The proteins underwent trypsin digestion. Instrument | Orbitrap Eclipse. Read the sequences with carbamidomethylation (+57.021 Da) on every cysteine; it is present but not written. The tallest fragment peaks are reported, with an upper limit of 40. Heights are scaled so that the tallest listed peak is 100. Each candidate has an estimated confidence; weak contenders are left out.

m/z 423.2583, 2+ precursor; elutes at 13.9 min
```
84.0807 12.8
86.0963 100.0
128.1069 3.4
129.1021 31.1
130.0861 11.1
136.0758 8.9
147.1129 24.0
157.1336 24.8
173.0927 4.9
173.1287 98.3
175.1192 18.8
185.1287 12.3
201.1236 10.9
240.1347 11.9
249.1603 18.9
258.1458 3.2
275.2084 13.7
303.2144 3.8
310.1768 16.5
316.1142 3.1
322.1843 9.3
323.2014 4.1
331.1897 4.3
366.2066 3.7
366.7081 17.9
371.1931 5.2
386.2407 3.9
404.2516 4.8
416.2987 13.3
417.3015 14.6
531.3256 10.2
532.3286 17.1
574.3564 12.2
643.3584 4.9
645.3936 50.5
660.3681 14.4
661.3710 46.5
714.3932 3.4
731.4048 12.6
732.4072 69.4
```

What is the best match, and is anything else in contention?
SIAGIEKK, probability 0.99

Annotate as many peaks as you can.
147.1129: y1 | 275.2084: y2 | 404.2516: y3 | 574.3564: y5 | 645.3936: y6 | 323.2014: y6(2+) | 201.1236: b2 | 129.1021: y1-H2O | 130.0861: y1-NH3 | 386.2407: y3-H2O | 173.1287: a2 | 240.1347: internal EK-H2O | 258.1458: internal EK | 371.1931: internal AGIE | 84.0807: K-NH3 immonium | 86.0963: L/I immonium
Further peaks fit a co-eluting peptide: IAEDLKR, charge 2, m/z 422.75; its peaks: 175.1192: y1 | 185.1287: b2 | 303.2144: y2 | 416.2987: y3 | 531.3256: y4 | 660.3681: y5 | 731.4048: y6